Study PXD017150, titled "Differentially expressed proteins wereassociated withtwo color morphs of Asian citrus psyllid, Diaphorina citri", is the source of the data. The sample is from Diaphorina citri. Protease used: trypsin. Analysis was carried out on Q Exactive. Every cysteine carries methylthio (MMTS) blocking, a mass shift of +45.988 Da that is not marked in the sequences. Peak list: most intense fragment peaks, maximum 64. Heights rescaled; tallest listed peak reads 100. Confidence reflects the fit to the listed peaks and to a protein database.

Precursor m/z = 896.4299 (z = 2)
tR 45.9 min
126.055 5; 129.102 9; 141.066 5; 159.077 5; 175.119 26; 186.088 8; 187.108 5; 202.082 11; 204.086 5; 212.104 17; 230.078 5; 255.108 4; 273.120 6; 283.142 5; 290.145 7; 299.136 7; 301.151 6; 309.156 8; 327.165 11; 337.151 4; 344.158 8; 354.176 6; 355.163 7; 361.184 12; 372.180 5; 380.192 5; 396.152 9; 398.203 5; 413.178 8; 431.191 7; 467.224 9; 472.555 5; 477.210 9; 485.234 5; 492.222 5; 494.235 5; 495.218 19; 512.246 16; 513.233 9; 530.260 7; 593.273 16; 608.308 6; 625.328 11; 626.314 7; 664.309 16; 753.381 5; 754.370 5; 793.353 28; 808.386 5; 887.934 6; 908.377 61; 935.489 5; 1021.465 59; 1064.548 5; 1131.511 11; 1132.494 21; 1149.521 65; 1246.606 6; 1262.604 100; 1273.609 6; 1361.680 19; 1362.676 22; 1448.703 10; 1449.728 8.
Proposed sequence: GTANSVLQIDEATMADR [0.99]
PTMs: none | Theoretical neutral mass: 1790.8469 Da | Order taken from the database: G1-T2, A3-N4
Explained peaks: 175.119: y(1); 290.145: y(2); 361.184: y(3); 492.222: y(4); 593.273: y(5); 664.309: y(6); 793.353: y(7); 908.377: y(8); 1021.465: y(9); 1149.521: y(10); 1262.604: y(11); 1361.680: y(12); 1448.703: y(13); 159.077: b(2); 344.158: b(4); 431.191: b(5); 530.260: b(6); 273.120: y(2)-NH3; 1131.511: y(10)-H2O; 1132.494: y(10)-NH3; 808.386: y(15)-H2O 2+; 141.066: b(2)-H2O; 212.104: b(3)-H2O; 413.178: b(5)-H2O; 512.246: b(6)-H2O; 513.233: b(6)-NH3; 625.328: b(7)-H2O; 626.314: b(7)-NH3; 753.381: b(8)-H2O; 754.370: b(8)-NH3; 186.088: internal-AN; 187.108: internal-SV; 202.082: internal-NS; 283.142: internal-NSV-H2O; 301.151: internal-NSV; 1362.676: y(12) isotope